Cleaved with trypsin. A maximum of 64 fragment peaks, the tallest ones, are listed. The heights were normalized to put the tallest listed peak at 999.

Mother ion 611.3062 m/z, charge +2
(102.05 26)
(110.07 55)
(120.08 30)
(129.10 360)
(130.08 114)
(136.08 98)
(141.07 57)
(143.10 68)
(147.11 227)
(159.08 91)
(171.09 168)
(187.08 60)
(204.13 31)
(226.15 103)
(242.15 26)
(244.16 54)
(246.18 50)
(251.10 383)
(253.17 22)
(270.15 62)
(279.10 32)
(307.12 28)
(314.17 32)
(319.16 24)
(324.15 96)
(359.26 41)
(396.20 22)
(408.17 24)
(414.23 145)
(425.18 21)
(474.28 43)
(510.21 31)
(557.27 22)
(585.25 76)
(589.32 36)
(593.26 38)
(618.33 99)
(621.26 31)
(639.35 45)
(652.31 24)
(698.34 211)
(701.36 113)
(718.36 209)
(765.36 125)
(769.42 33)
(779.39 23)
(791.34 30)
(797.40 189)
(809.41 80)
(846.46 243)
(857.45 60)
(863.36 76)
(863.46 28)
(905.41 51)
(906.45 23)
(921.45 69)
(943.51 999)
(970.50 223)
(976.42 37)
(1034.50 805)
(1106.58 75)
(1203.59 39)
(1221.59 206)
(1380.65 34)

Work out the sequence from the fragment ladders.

The uncharged mass of the precursor at m/z 611.3062 (2+) is 1220.598 Da.

y ions: C-terminus first, starting mass water plus a proton (19.018):
y1 147.11: +128.09 = K
y2 246.18: +99.07 = V
y3 359.26: +113.08 = L/I
y5 589.32: +230.06 = maybe D + D
y6 718.36: +129.04 = E
y7 846.46: +128.10 = K
y8 943.51: +97.05 = P
y9 1106.58: +163.07 = Y
From the last y ion up to MH+: 115.03 = D

b series, read from the N-terminus, beginning at a proton (1.007):
b2 279.10: +278.09 = a gap that could be D + Y, or F + M, or M + M(+15.99)
b? 863.36: +584.26 = a gap, left open
Whole peptide (MH+, less water) minus the last b ion: 340.23 = a gap, left open

Sequence with mass gaps: DYPKE<gap 230.06>LVK. I and L are not distinguished.

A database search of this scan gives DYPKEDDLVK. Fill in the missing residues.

230.06 = DD (calculated 230.054)
Peptide mass: 1220.592 Da (calculated).

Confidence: almost certain, 99%
Explained peaks: y1 (147.11), y2 (246.18), y3 (359.26), y5 (589.32), y6 (718.36), y7 (846.46), y8 (943.51), y9 (1106.58), b2 (279.10), b7 (863.36), b8 (976.42), y1-H2O (129.10), a2 (251.10), prec (1221.59), PKEDD internal (585.25), PKEDDL internal (698.34), imm. E (102.05), imm. Y (136.08)